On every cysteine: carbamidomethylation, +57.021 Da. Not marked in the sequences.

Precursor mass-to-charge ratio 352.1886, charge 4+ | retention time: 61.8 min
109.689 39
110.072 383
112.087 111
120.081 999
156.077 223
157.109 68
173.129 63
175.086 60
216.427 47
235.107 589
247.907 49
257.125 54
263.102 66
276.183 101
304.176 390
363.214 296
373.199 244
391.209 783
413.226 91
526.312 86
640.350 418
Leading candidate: RFSLDFNLRTH
Confidence: secure, 99%
Formula: C63H96N20O17
Calculated monoisotopic mass: 1404.7262 Da
Bond coverage: 7 of 10
Precursor neutral mass: 1404.725 Da
Peak annotations:
110.072  immonium H
112.087  immonium R-NH3
120.081  immonium F
156.077  y1
235.107  int(FS)
257.125  y2
263.102  int(DF)
276.183  a2
304.176  b2
363.214  a3
373.199  b3-H2O
391.209  b3
413.226  y3
526.312  y4
640.350  y5

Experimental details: Biological source: Homo sapiens. The sample: material: cells; method: Q Exactive LC-MS/MS. Fragmentation by HCD.